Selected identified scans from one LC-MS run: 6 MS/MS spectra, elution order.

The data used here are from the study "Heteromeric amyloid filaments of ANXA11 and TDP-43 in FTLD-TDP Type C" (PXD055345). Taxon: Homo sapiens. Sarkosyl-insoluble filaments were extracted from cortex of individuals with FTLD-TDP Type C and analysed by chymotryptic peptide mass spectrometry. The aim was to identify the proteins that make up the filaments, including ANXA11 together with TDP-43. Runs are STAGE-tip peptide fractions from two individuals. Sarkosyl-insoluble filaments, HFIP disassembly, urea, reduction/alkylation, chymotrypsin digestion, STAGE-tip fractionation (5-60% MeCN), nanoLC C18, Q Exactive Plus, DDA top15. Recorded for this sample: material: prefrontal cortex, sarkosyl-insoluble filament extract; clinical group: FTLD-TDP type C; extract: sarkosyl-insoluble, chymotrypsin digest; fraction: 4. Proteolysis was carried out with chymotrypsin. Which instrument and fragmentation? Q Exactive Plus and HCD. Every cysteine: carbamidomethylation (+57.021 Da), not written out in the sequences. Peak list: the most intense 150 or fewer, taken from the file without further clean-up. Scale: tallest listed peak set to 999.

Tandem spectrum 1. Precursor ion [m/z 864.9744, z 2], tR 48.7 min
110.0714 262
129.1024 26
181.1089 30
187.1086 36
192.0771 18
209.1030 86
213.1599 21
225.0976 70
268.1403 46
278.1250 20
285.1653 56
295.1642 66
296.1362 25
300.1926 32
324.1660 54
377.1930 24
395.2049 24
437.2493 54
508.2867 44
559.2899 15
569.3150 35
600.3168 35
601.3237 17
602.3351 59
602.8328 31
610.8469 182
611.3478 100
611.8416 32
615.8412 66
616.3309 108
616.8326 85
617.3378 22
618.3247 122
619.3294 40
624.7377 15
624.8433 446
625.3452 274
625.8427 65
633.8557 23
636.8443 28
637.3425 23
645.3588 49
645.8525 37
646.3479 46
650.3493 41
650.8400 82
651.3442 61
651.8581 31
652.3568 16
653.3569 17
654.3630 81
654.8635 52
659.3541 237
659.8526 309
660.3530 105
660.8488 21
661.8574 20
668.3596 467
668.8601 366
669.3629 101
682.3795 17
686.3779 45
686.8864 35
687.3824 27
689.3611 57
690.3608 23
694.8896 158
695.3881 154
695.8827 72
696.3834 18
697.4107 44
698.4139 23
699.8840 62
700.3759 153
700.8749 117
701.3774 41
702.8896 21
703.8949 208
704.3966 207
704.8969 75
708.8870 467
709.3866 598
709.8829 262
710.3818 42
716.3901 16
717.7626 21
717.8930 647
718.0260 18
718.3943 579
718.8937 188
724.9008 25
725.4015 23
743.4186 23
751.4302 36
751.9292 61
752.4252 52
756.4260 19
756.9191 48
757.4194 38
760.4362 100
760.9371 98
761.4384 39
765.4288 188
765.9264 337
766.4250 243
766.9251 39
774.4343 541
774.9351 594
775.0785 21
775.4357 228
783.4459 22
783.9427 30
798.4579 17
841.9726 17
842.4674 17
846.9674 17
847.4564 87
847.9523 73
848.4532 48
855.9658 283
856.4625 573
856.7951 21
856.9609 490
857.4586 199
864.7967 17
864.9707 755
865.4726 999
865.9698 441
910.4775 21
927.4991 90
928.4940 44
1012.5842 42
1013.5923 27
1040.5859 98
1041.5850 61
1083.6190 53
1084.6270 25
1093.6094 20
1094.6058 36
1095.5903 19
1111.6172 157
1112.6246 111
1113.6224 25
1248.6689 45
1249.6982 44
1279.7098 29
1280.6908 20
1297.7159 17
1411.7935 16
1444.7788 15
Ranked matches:
- QRLGNKTEIAHSVLY [0.99]
Mods: none
Precursor mass error: +1.4 ppm
Protein match: Peroxisomal 2,4-dienoyl-CoA reductase [(3E)-enoyl-CoA-producing] (DECR2, Q9NUI1)
Annotation:
110.0714,immonium H
181.1089,internal AH-CO
187.1086,internal SV
209.1030,internal AH
213.1599,internal VL
225.0976,internal HS
268.1403,b_2-NH3
278.1250,internal AHS-H2O
285.1653,b_2
295.1642,y_2
296.1362,internal AHS
300.1926,internal SVL
324.1660,internal HSV
395.2049,internal AHSV
437.2493,internal HSVL
569.3150,b_5
600.3168,y_5-H2O
601.3237,y_5-H2O iso1
615.8412,b_11-H2O^2
616.3309,b_11-NH3^2
616.8326,b_11-NH3^2 iso1
617.3378,b_11-NH3^2 iso2
618.3247,y_5
619.3294,y_5 iso1
624.8433,b_11^2
625.3452,b_11^2 iso1
625.8427,b_11^2 iso2
659.3541,b_12-H2O^2
659.8526,b_12-NH3^2
660.3530,b_12-NH3^2 iso1
660.8488,b_12-NH3^2 iso2
668.3596,b_12^2
668.8601,b_12^2 iso1
669.3629,b_12^2 iso2
689.3611,y_6
690.3608,y_6 iso1
697.4107,b_6
698.4139,b_6 iso1
708.8870,b_13-H2O^2
709.3866,b_13-NH3^2
709.8829,b_13-NH3^2 iso1
710.3818,b_13-NH3^2 iso2
717.8930,b_13^2
718.3943,b_13^2 iso1
718.8937,b_13^2 iso2
765.4288,b_14-H2O^2
765.9264,b_14-NH3^2
766.4250,b_14-NH3^2 iso1
766.9251,b_14-NH3^2 iso2
774.4343,b_14^2
774.9351,b_14^2 iso1
775.4357,b_14^2 iso2
798.4579,b_7
855.9658,parent-H2O^2
856.4625,parent-NH3^2
856.9609,parent-NH3^2 iso1
857.4586,parent-NH3^2 iso2
864.9707,parent^2
865.4726,parent^2 iso1
865.9698,parent^2 iso2
910.4775,b_8-NH3
927.4991,b_8
1012.5842,a_9
1013.5923,a_9 iso1
1040.5859,b_9
1041.5850,b_9 iso1
1083.6190,a_10
1084.6270,a_10 iso1
1093.6094,b_10-H2O
1111.6172,b_10
1112.6246,b_10 iso1
1113.6224,b_10 iso2
1248.6689,b_11
1444.7788,y_13

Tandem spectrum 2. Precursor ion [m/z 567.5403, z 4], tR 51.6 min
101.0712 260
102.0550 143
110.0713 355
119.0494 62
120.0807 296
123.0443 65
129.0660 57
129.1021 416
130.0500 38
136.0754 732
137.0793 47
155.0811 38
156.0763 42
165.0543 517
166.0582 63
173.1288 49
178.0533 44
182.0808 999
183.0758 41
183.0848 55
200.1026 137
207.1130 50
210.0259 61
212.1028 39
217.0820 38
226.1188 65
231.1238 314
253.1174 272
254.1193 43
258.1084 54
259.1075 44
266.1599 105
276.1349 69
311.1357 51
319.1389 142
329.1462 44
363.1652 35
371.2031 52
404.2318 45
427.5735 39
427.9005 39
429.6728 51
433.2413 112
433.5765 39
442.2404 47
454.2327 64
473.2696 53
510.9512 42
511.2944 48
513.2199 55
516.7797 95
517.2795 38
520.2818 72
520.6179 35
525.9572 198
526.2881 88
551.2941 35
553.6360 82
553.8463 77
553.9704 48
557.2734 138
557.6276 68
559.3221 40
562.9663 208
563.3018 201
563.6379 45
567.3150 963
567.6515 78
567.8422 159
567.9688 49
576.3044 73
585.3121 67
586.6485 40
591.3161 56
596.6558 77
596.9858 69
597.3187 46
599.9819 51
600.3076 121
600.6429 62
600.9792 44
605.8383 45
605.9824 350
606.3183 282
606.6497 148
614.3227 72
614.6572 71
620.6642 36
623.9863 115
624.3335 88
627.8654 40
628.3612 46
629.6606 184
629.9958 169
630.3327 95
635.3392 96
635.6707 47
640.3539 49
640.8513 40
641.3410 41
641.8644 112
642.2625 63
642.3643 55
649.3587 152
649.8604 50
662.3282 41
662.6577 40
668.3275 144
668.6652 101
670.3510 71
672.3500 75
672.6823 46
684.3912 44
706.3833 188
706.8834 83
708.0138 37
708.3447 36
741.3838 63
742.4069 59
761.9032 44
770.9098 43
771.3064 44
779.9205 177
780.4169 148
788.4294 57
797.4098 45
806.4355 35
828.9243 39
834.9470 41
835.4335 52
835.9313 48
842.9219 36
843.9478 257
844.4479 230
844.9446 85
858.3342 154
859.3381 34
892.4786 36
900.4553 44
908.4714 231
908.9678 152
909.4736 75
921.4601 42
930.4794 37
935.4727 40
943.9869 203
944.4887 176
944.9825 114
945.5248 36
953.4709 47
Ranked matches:
- AGNKADLASKRAVEFQEAQAY [0.99]
Mods: none
Precursor mass error: -0.9 ppm
Protein match: Ras-related protein Rab-5C (RAB5C, P51148)
Annotation:
101.0712,a_2
102.0550,immonium E
120.0807,immonium F
129.0660,b_2
136.0754,immonium Y
137.0793,immonium Y iso1
182.0808,y_1
183.0848,y_1 iso1
200.1026,internal AQ
253.1174,y_2
254.1193,y_2 iso1
258.1084,internal QE
276.1349,internal FQ
311.1357,internal QEA-H2O
329.1462,internal QEA
363.1652,y_3-H2O
371.2031,b_4
442.2404,b_5
520.2818,b_15^3
520.6179,b_15^3 iso1
562.9663,b_16^3
563.3018,b_16^3 iso1
563.6379,b_16^3 iso2
605.9824,b_17^3
606.3183,b_17^3 iso1
606.6497,b_17^3 iso2
629.6606,b_18^3
629.9958,b_18^3 iso1
630.3327,b_18^3 iso2
641.8644,b_13^2
642.3643,b_13^2 iso1
670.3510,b_7
672.3500,b_19^3
672.6823,b_19^3 iso1
706.3833,b_14^2
706.8834,b_14^2 iso1
741.3838,b_8
770.9098,b_15-H2O^2
779.9205,b_15^2
780.4169,b_15^2 iso1
834.9470,b_16-H2O^2
835.4335,b_16-NH3^2
835.9313,b_16-NH3^2 iso1
843.9478,b_16^2
844.4479,b_16^2 iso1
844.9446,b_16^2 iso2
908.4714,b_17^2
908.9678,b_17^2 iso1
909.4736,b_17^2 iso2
935.4727,b_18-NH3^2
943.9869,b_18^2
944.4887,b_18^2 iso1
944.9825,b_18^2 iso2
Likely interfering peptide: KHPNIVRLHDSISEEGHHY, charge 4, m/z 567.79; its peaks: b_2 266.1599, y_2 319.1389, y_4 513.2199, y_5 642.2625, y_6 771.3064, y_7 858.3342

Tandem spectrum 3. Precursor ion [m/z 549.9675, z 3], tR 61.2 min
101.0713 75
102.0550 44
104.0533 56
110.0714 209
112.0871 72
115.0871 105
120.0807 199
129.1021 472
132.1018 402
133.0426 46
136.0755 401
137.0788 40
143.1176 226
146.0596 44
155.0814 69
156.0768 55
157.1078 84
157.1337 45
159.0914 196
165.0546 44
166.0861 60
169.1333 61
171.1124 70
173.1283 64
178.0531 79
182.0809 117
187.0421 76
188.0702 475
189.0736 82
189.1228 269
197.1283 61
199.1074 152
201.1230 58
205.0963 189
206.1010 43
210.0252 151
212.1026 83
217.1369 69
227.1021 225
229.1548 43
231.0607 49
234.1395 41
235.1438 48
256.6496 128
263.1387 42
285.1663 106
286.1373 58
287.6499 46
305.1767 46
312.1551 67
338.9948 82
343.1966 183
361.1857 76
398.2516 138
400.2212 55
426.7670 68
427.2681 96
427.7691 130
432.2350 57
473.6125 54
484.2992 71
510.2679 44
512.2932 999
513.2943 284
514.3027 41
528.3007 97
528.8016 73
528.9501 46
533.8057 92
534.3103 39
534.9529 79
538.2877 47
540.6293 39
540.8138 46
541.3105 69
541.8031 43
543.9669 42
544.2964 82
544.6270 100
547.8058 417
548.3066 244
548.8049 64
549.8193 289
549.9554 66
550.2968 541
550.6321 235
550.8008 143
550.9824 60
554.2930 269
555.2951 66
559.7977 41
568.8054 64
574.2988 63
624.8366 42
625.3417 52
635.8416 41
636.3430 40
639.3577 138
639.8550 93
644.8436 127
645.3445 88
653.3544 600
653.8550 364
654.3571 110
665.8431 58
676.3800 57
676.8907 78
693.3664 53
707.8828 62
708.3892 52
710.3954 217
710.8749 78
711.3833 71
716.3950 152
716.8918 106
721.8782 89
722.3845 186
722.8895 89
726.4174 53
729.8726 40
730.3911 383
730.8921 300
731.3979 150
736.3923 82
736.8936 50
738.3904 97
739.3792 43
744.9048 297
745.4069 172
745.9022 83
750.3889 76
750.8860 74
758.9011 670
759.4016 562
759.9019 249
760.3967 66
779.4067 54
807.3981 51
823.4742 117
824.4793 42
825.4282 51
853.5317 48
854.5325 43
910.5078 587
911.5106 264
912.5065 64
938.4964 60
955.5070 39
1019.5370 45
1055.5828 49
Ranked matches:
- RQLNPESIRPGGPGGL [0.99]
Mods: none
Precursor mass error: -2.8 ppm
Protein match: ATP-dependent RNA helicase DHX30 (DHX30, Q7L2E3)
Annotation:
101.0713,immonium Q
102.0550,immonium E
112.0871,immonium R-NH3
132.1018,y_1
155.0814,internal PG
171.1124,y_2-H2O
173.1283,internal SI-CO
189.1228,y_2
199.1074,internal PE-CO
201.1230,internal SI
212.1026,internal NP
227.1021,internal PE
256.6496,b_4^2
285.1663,b_2
305.1767,b_5^2
343.1966,y_4
361.1857,b_6-NH3^2
398.2516,b_3
400.2212,y_5
484.2992,a_4
512.2932,b_4
513.2943,b_4 iso1
543.9669,parent-H2O^3
544.2964,parent-NH3^3
544.6270,parent-NH3^3 iso1
547.8058,b_9^2
548.3066,b_9^2 iso1
548.8049,b_9^2 iso2
554.2930,y_7
555.2951,y_7 iso1
559.7977,y_12-H2O^2
568.8054,y_12^2
624.8366,b_11^2
625.3417,b_11^2 iso1
644.8436,b_12-NH3^2
645.3445,b_12-NH3^2 iso1
653.3544,b_12^2
653.8550,b_12^2 iso1
654.3571,b_12^2 iso2
693.3664,y_8-NH3
710.3954,y_8
721.8782,b_14-NH3^2
730.3911,b_14^2
730.8921,b_14^2 iso1
731.3979,b_14^2 iso2
738.3904,b_6
750.3889,b_15-NH3^2
750.8860,b_15-NH3^2 iso1
758.9011,b_15^2
759.4016,b_15^2 iso1
759.9019,b_15^2 iso2
760.3967,b_15^2 iso3
823.4742,y_9
824.4793,y_9 iso1
825.4282,b_7
910.5078,y_10
911.5106,y_10 iso1
912.5065,y_10 iso2
938.4964,b_8

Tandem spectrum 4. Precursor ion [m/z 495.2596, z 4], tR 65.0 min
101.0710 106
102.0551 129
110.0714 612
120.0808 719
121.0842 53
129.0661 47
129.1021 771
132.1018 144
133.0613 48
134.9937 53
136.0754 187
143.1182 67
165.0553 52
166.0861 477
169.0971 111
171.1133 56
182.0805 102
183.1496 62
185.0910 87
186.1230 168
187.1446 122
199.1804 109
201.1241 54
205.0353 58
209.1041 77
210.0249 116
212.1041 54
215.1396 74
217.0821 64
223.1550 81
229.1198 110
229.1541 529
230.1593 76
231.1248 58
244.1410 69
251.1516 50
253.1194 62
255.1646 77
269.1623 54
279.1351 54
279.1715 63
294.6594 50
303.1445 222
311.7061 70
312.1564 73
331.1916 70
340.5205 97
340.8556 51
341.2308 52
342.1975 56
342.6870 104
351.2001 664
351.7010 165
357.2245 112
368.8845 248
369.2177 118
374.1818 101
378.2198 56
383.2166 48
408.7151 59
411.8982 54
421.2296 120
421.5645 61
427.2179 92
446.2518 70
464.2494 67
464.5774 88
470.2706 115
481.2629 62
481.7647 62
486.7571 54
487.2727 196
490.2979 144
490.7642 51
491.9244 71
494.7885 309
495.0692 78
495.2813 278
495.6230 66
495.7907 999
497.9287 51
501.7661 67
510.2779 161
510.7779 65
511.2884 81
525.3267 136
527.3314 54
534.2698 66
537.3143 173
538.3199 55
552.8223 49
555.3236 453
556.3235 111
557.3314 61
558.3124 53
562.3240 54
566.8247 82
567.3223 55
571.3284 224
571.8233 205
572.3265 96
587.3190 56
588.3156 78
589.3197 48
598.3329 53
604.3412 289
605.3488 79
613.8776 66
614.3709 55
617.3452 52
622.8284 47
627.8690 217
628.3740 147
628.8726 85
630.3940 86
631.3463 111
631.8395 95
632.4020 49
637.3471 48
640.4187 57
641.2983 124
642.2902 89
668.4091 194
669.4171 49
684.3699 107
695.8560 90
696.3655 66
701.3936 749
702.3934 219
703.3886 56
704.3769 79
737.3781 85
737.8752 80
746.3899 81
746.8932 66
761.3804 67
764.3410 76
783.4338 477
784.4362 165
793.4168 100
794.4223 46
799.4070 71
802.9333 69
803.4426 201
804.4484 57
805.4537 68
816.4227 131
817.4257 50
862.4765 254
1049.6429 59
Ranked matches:
- RLAEQHRQIEETLAHF [0.99]
Mods: none
Precursor mass error: -4.4 ppm
Protein match: Hexokinase-1 (HK1, P19367)
Annotation:
101.0710,immonium Q
102.0551,immonium E
110.0714,immonium H
120.0808,immonium F
121.0842,immonium F iso1
166.0861,y_1
244.1410,y_4^2
294.6594,y_5^2
303.1445,y_2
340.5205,b_8^3
340.8556,b_8^3 iso1
341.2308,b_3
374.1818,y_3
378.2198,b_9^3
421.2296,b_10^3
421.5645,b_10^3 iso1
446.2518,b_7^2
464.2494,b_11^3
470.2706,b_4
487.2727,y_4
490.7642,parent-H2O^4
497.9287,b_12^3
501.7661,b_8-NH3^2
510.2779,b_8^2
510.7779,b_8^2 iso1
558.3124,b_9-NH3^2
566.8247,b_9^2
567.3223,b_9^2 iso1
588.3156,y_5
589.3197,y_5 iso1
598.3329,b_5
622.8284,b_10-NH3^2
631.3463,b_10^2
695.8560,b_11^2
737.3781,b_12-H2O^2
737.8752,b_12-H2O^2 iso1
746.3899,b_12^2
746.8932,b_12^2 iso1
802.9333,b_13^2

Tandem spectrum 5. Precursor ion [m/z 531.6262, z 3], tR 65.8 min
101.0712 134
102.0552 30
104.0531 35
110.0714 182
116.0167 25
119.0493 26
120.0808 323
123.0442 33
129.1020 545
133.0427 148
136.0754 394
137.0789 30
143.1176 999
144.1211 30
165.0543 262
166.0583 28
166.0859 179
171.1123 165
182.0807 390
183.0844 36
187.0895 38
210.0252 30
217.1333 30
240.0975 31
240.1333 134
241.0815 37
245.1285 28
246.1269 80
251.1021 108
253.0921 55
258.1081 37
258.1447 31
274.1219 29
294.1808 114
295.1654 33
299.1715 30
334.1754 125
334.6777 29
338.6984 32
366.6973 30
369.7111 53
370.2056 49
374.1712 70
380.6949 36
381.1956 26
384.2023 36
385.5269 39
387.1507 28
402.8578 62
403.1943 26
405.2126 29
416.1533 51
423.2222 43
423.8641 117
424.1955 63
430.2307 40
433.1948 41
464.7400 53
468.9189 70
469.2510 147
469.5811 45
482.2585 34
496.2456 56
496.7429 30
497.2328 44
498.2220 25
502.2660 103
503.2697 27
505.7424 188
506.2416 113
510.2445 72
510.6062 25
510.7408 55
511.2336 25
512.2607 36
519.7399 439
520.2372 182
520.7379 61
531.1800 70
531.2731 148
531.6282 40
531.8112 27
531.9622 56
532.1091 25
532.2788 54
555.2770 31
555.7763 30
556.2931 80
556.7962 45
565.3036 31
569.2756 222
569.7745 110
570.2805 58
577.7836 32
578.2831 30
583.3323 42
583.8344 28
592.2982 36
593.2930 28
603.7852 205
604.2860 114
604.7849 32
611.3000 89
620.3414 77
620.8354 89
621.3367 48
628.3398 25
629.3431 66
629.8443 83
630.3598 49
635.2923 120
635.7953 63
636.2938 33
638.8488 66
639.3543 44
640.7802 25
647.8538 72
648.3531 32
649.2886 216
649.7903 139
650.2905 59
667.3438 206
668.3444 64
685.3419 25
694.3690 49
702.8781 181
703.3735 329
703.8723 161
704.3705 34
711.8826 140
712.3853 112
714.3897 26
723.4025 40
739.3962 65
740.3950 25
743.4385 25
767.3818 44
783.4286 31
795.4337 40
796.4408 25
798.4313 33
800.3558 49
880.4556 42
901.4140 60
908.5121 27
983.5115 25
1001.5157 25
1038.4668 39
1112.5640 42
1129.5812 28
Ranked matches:
- GIQEEKLKPFEKF [0.99]
Mods: none
Precursor mass error: -2.6 ppm
Protein match: WASH complex subunit 4 (WASHC4, Q2M389)
Annotation:
101.0712,immonium Q
102.0552,immonium E
120.0808,immonium F
143.1176,a_2
144.1211,a_2 iso1
166.0859,y_1
171.1123,b_2
294.1808,y_2
299.1715,b_3
334.1754,y_5^2
334.6777,y_5^2 iso1
374.1712,internal PFE
387.1507,internal QEE
405.2126,y_3-H2O
423.2222,y_3
502.2660,internal KPFE
503.2697,internal KPFE iso1
531.6282,parent^3
531.9622,parent^3 iso1
583.3323,y_9^2
583.8344,y_9^2 iso1
638.8488,y_10-H2O^2
639.3543,y_10-H2O^2 iso1
647.8538,y_10^2
648.3531,y_10^2 iso1
667.3438,y_5
668.3444,y_5 iso1
702.8781,y_11-H2O^2
703.3735,y_11-NH3^2
703.8723,y_11-NH3^2 iso1
704.3705,y_11-NH3^2 iso2
711.8826,y_11^2
712.3853,y_11^2 iso1
714.3897,b_12^2
795.4337,y_6
796.4408,y_6 iso1
798.4313,b_7
Likely interfering peptide: DYHDTRIHVCLY, charge 3, m/z 531.25; its peaks: y_1 182.0807, y_2 295.1654, b_3 416.1533, b_4 531.1800, b_7 901.4140, b_8 1038.4668

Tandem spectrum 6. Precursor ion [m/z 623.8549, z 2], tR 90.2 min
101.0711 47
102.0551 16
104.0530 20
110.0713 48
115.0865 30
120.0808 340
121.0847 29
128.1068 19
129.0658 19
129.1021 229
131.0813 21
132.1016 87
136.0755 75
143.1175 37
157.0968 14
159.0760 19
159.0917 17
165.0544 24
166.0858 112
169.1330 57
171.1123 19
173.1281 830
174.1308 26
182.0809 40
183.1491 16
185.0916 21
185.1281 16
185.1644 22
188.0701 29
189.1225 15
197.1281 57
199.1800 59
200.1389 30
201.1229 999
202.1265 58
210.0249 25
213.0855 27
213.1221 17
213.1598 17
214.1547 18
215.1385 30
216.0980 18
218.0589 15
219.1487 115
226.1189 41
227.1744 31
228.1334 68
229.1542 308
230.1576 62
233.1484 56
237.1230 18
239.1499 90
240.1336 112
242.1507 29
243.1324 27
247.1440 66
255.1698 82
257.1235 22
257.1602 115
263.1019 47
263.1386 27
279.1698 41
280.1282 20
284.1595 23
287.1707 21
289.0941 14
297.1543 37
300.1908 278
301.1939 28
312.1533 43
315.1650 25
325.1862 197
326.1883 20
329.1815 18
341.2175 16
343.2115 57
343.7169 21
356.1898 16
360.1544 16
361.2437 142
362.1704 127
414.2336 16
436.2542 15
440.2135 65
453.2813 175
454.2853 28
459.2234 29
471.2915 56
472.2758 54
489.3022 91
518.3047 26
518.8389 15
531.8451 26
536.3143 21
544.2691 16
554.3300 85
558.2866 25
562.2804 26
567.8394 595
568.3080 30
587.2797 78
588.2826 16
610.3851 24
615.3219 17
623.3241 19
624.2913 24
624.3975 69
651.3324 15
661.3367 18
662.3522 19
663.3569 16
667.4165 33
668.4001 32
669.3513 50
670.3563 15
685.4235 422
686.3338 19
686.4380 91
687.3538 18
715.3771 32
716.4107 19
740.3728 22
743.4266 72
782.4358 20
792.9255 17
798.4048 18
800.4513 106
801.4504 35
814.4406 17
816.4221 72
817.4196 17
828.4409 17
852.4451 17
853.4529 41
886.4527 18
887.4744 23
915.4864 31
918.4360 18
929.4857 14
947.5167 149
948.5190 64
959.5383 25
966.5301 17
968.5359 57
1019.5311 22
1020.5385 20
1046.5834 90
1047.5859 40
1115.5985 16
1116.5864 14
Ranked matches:
- SLVFDPVQKTL [0.99]
Mods: none
Precursor mass error: -1.3 ppm
Protein match: Metastasis-associated protein MTA2 (MTA2, O94776)
Annotation:
101.0711,immonium Q
120.0808,immonium F
121.0847,immonium F iso1
132.1016,y_1
169.1330,internal PV-CO
173.1281,a_2
174.1308,a_2 iso1
185.0916,internal DP-CO
185.1644,internal LV-CO
197.1281,internal PV
200.1389,internal VQ-CO
201.1229,b_2
202.1265,b_2 iso1
213.0855,internal DP
213.1598,internal LV
215.1385,y_2-H2O
219.1487,internal VF-CO
228.1334,internal VQ
233.1484,y_2
247.1440,internal VF
257.1602,internal QK
263.1019,internal FD
300.1908,b_3
301.1939,b_3 iso1
312.1533,internal DPV
325.1862,internal PVQ
326.1883,internal PVQ iso1
343.2115,y_6^2
360.1544,internal FDP
361.2437,y_3
362.1704,internal VFD
440.2135,internal DPVQ
453.2813,internal PVQK
454.2853,internal PVQK iso1
459.2234,internal VFDP
471.2915,y_4-H2O
472.2758,y_4-NH3
489.3022,y_4
544.2691,b_5-H2O
554.3300,internal PVQKT
562.2804,b_5
667.4165,y_6-H2O
668.4001,y_6-NH3
685.4235,y_6
782.4358,y_7-H2O
800.4513,y_7
801.4504,y_7 iso1
947.5167,y_8
948.5190,y_8 iso1
1046.5834,y_9
1047.5859,y_9 iso1
1115.5985,b_10